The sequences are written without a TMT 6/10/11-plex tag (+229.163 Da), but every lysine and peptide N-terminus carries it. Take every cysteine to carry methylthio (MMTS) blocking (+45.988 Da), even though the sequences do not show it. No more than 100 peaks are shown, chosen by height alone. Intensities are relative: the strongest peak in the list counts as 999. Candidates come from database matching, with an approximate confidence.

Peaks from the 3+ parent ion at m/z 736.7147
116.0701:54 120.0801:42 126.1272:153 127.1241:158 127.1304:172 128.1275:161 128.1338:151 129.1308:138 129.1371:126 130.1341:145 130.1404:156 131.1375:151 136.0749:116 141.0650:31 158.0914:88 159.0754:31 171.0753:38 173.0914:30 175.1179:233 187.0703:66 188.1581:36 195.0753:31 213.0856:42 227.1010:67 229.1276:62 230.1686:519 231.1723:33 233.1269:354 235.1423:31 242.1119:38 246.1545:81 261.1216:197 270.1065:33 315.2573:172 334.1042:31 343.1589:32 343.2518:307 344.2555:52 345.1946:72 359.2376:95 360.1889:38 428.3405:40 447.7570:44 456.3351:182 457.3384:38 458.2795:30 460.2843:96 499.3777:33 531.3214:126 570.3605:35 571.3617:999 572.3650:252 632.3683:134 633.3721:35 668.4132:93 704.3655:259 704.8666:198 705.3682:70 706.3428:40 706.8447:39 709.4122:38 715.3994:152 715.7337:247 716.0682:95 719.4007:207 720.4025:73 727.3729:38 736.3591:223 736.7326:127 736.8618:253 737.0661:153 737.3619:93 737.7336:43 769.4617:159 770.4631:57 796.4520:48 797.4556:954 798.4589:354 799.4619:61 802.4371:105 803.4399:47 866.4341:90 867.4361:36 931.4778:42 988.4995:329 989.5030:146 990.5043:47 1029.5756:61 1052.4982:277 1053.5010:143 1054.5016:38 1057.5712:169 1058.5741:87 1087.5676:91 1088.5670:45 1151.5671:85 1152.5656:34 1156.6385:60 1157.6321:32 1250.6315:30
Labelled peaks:
- y1, 175.1179
- y2, 246.1545
- y3, 359.2376
- y4, 460.2843
- y5, 531.3214
- y6, 632.3683
- y7, 719.4007
- y8, 866.4341
- y10, 1052.4982
- y11, 1151.5671
- y13^2+, 706.3428
- b1, 343.2518
- b2, 456.3351
- b3, 571.3617
- b4, 668.4132
- b5, 797.4556
- b7, 1057.5712
- b8, 1156.6385
- y1-NH3, 158.0914
- y2-NH3, 229.1276
- y8-CH4SO, 802.4371
- y9-CH4SO, 931.4778
- y10-CH4SO, 988.4995
- y11-CH4SO, 1087.5676
- y12-CH4SO, 1250.6315
- a1, 315.2573
- a2, 428.3405
- a5, 769.4617
- a7, 1029.5756
- GE-CO internal, 159.0754
- TA internal, 173.0914
- GE internal, 187.0703
- DP internal, 213.0856
- PE internal, 227.1010
- PY-CO internal, 233.1269
- PY internal, 261.1216
- GEM(ox) internal, 334.1042
- PYV internal, 360.1889
- Imm-Y, 136.0749
- tag ion, 230.1686
- reporter, 126.1272
- reporter, 127.1241
- reporter, 127.1304
- reporter, 128.1275
- reporter, 128.1338
- reporter, 129.1308
- reporter, 129.1371
- reporter, 130.1341
- reporter, 130.1404
- reporter, 131.1375
- tag ion isotope, 231.1723
- b1 isotope, 344.2555
- b2 isotope, 457.3384
- b3 isotope, 572.3650
- y6 isotope, 633.3721
- y13^2+ isotope, 706.8447
- y7 isotope, 720.4025
- a5 isotope, 770.4631
- b5 isotope, 798.4589
- b5 2nd isotope, 799.4619
- y8-CH4SO isotope, 803.4399
- y8 isotope, 867.4361
- y10-CH4SO isotope, 989.5030
- y10-CH4SO 2nd isotope, 990.5043
- y10 isotope, 1053.5010
- y10 2nd isotope, 1054.5016
- b7 isotope, 1058.5741
- y11-CH4SO isotope, 1088.5670
- y11 isotope, 1152.5656
- b8 isotope, 1157.6321
Call: LLDPEPYVGEM(ox)STATLAR - 0.99
Formula: C94[13C]4H159N22[15N]O32S; Share of listed intensity explained: 79%; Bonds covered: 15 of 17

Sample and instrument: The study's record names Mus musculus and Rattus norvegicus. The study asks how soluble guanylyl cyclase (GC1) alpha subunit transfers nitrosothiols to other proteins (transnitrosation) under oxidative stress, including to oxidized thioredoxin 1 and RhoA. Cysteine S-nitrosation targets were identified by TMT-labelled quantitative proteomics with biotin-switch enrichment of modified peptides. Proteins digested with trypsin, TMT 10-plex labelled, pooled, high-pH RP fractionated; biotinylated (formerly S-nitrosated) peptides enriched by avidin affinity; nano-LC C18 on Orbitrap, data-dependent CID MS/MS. The peptides come from proteins digested with trypsin. Run on Q Exactive HF.